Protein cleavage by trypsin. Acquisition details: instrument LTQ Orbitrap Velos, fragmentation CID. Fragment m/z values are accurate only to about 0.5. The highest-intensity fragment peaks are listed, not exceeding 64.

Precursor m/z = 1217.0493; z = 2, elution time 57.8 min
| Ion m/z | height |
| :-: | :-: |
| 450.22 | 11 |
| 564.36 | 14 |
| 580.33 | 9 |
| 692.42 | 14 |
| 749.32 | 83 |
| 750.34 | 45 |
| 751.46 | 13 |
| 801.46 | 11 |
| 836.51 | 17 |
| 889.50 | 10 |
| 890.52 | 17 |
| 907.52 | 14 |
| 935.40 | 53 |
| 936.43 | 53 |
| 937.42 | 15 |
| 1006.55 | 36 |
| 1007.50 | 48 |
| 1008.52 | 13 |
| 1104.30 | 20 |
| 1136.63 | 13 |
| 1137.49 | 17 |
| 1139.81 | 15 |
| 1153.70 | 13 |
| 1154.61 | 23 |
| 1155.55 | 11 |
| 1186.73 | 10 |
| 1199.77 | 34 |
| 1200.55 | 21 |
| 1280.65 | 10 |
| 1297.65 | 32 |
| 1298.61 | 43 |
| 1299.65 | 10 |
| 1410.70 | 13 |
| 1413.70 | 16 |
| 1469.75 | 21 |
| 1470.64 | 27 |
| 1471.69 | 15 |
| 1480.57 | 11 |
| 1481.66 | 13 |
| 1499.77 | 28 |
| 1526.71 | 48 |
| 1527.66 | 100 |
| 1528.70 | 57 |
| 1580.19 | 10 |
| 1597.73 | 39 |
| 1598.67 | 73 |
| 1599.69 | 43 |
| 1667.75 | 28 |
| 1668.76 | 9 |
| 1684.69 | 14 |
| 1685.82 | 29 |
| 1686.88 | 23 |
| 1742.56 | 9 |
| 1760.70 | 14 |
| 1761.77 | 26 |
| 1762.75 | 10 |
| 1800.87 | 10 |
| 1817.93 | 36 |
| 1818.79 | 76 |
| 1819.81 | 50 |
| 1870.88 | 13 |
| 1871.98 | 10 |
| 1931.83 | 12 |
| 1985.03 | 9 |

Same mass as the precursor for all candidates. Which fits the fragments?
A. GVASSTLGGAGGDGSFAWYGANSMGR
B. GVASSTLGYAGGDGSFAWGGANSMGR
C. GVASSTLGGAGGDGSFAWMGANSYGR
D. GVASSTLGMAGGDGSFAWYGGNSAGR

Option B.

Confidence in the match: 0.99
What each peak is: 450.22 y4, 564.36 y5, 692.42 y7, 749.32 y8, 750.34 y8+i, 836.51 b9, 889.50 b10-18, 890.52 b10-17, 907.52 b10, 935.40 y9, 1006.55 y10, 1136.63 b13, 1153.70 y11, 1280.65 b15, 1297.65 y13, 1469.75 y15, 1526.71 y16, 1597.73 y17, 1684.69 b18, 1760.70 y18, 1800.87 y19-17, 1817.93 y19